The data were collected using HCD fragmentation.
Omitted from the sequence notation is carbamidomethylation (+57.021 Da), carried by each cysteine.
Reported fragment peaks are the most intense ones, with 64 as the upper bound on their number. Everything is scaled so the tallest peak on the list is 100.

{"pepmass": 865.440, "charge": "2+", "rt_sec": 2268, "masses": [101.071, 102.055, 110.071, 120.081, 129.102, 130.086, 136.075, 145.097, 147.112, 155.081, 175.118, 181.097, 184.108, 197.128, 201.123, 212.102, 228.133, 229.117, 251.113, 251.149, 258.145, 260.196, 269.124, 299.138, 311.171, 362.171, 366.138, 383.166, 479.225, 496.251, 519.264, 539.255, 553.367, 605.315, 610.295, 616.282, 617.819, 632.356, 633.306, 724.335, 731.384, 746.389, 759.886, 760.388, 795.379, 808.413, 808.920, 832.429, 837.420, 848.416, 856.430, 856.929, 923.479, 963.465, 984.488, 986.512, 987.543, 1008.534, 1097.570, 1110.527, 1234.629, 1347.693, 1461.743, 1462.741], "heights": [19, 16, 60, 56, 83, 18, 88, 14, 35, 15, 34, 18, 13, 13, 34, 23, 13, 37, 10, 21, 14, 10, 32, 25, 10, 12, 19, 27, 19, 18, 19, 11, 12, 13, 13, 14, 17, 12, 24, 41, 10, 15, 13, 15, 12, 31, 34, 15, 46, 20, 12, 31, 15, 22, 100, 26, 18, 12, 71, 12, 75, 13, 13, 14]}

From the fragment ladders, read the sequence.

The precursor, m/z 865.440 with charge state 2+, has neutral mass 1728.865 Da.

From the C-terminus, the y series, with water plus one proton (19.018) as its origin:
y1 175.118: +156.100 = R
y 539.255: +364.137 = an unread stretch
y 610.295: +71.040 = A
y 724.335: +114.040 = N
y 837.420: +113.085 = L/I
y 984.488: +147.068 = F
y 1097.570: +113.082 = L/I
y 1234.629: +137.059 = H
y 1461.743: +227.114 = possibly L/I + N, or Q + V
From the final y ion to the whole peptide (MH+): 268.13 = an unread stretch

From a start of one proton (1.007), the b ions read from the N-terminal end:
b2 212.102: +211.095 = possibly N + P
b3 269.124: +57.022 = G
b4 383.166: +114.042 = N
b5 496.251: +113.085 = L/I
b6 633.306: +137.055 = H
b7 746.389: +113.083 = L/I

What the steps support is (211.095 Da)GNLHLFLNA(364.137 Da)R; they leave the rest open. L = Leu or Ile.

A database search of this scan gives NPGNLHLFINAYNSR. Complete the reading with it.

NP accounts for the 211.095 gap (calc. 211.096).
YNS accounts for the 364.137 gap (calc. 364.138).
Its calculated mass is 1728.870 Da, and the precursor gives 1728.865.

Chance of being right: 99%
Fragment assignments: y1 at 175.12 | y4 at 539.26 | y5 at 610.30 | y6 at 724.34 | y7 at 837.42 | y8 at 984.49 | y9 at 1097.57 | y10 at 1234.63 | y10 2+ at 617.82 | y12 at 1461.74 | y12 2+ at 731.38 | y13 2+ at 759.89 | y14 2+ at 808.41 | b2 at 212.10 | b3 at 269.12 | b4 at 383.17 | b5 at 496.25 | b6 at 633.31 | b7 at 746.39 | b3-H2O at 251.11 | b4-NH3 at 366.14 | b5-NH3 at 479.23 | b6-NH3 at 616.28 | a2 at 184.11 | a6 at 605.32 | parent-H2O 2+ at 856.43 | parent-NH3 2+ at 856.93 | int. PG at 155.08 | int. NL at 228.13 | int. LH at 251.15 | int. PGNLH at 519.26 | imm H at 110.07 | imm F at 120.08 | imm Y at 136.08 | y13 2+ iso1 at 760.39 | y14 2+ iso1 at 808.92 | y12 iso1 at 1462.74